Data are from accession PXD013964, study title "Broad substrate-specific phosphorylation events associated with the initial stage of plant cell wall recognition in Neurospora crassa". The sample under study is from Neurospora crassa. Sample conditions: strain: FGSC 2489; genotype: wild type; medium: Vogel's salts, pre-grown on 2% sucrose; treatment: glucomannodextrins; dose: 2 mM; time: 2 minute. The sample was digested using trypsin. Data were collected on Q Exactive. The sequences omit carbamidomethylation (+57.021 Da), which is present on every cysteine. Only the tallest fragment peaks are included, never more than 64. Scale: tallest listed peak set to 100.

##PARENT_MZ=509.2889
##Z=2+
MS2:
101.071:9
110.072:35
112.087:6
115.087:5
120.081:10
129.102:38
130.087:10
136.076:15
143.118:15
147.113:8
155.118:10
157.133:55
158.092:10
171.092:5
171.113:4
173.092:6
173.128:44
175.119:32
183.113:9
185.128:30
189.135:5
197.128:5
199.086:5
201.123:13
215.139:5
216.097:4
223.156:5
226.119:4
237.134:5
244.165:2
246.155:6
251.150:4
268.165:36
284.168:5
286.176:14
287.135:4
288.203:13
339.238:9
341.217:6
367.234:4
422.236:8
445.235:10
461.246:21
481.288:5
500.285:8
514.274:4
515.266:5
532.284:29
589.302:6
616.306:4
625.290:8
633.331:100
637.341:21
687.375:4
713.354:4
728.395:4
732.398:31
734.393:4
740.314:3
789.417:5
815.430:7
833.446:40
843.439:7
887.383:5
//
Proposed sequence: ALTVTASQAR
Certainty: almost certain
PTMs: none
Elemental formula: C42H76N14O15
Calculated monoisotopic mass: 1016.5615 Da
Error: +1.8 ppm
Bonds covered: 7 of 9
Precursor neutral mass: 1016.563 Da
Marked peaks: 175.12 [y(1)], 246.16 [y(2)], 461.25 [y(4)], 532.28 [y(5)], 633.33 [y(6)], 732.40 [y(7)], 833.45 [y(8)], 185.13 [b(2)], 286.18 [b(3)], 158.09 [y(1)-NH3], 514.27 [y(5)-H2O], 616.31 [y(6)-NH3], 815.43 [y(8)-H2O], 268.17 [b(3)-H2O], 367.23 [b(4)-H2O], 157.13 [a(2)], 500.29 [p-H2O²⁺], 173.09 [int. TA], 173.13 [int. TV-CO], 183.11 [int. TV-H2O], 197.13 [int. LT-H2O], 201.12 [int. TV], 215.14 [int. LT], 216.10 [int. SQ], 287.14 [int. ASQ], 101.07 [immonium Q], 112.09 [immonium R-NH3]